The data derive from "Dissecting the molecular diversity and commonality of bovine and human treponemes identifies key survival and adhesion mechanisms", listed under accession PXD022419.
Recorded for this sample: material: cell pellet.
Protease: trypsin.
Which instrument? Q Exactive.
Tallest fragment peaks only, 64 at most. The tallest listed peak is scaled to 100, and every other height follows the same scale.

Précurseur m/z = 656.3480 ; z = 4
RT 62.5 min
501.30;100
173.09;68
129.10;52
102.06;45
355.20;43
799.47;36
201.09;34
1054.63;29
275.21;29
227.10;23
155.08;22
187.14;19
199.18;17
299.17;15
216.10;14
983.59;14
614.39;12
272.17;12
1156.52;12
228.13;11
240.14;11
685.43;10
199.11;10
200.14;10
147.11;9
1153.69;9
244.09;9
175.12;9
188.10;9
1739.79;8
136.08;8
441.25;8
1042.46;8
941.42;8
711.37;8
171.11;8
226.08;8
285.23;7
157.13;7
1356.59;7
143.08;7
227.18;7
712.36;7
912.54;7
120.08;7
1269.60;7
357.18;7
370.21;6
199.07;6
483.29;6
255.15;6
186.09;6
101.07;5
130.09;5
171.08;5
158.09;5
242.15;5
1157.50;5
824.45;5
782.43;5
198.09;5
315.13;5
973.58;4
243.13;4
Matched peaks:
102.06,Imm-E
129.10,y1-H2O+
130.09,y1-NH3+
143.08,internal AA
147.11,y1+
158.09,internal NA-CO
171.11,internal VA
173.09,a2+
186.09,internal NA
188.10,internal NT-CO
198.09,internal NT-H2O
199.11,internal PE-CO
200.14,internal NI-CO
201.09,b2+
216.10,internal NT
226.08,internal EN-H2O
227.10,internal PE
228.13,internal NI
242.15,y4-H2O++
243.13,internal LE
244.09,internal EN
275.21,y2+
299.17,internal AIN
315.13,b3+
355.20,internal PEK
357.18,internal LEN
370.21,internal AAIN
483.29,y4-H2O+
501.30,y4+
614.39,y5+
685.43,y6+
711.37,internal PEKLEN
799.47,y7+
983.59,y9+
1054.63,y10+
1153.69,y11+
1356.59,b12+
Peptide: AENTDDPEKLENIVAAINALPEKK - 99%
Mods: none
Molecular formula: C113H188N30O41
Error: +3.1 ppm
Explained intensity: 75%
Neutral mass: 2621.363 Da